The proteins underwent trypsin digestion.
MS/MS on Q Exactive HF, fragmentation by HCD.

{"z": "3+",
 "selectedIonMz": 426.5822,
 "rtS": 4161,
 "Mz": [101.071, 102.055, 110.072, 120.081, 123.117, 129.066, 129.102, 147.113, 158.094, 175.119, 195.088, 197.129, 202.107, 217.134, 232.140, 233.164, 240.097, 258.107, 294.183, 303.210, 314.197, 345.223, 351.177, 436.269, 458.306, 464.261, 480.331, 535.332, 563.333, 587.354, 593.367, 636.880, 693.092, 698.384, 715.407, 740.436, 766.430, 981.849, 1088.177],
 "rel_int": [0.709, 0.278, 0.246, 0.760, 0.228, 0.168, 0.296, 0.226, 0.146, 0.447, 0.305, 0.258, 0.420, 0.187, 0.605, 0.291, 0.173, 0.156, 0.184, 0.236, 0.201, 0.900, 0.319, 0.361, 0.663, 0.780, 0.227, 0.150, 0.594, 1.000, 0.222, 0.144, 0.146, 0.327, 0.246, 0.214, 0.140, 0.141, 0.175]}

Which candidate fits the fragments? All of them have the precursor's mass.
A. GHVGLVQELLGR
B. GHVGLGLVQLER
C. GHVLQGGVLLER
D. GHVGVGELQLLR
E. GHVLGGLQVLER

Which one? A, GHVGLVQELLGR.

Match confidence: confident
Annotated peaks: 587.354 [y5], 345.223 [y3], 464.261 [b5], 101.071 [Imm-Q], 458.306 [y4], 232.140 [y2], 563.333 [b6], 175.119 [y1], 436.269 [a5], 698.384 [y6-17], 351.177 [b4], 195.088 [b2], 102.055 [Imm-E], 110.072 [Imm-H], 715.407 [y6], 294.183 [y5(2+)], 240.097 [int. QE-18], 258.107 [int. QE], 535.332 [a6], 158.094 [y1-17]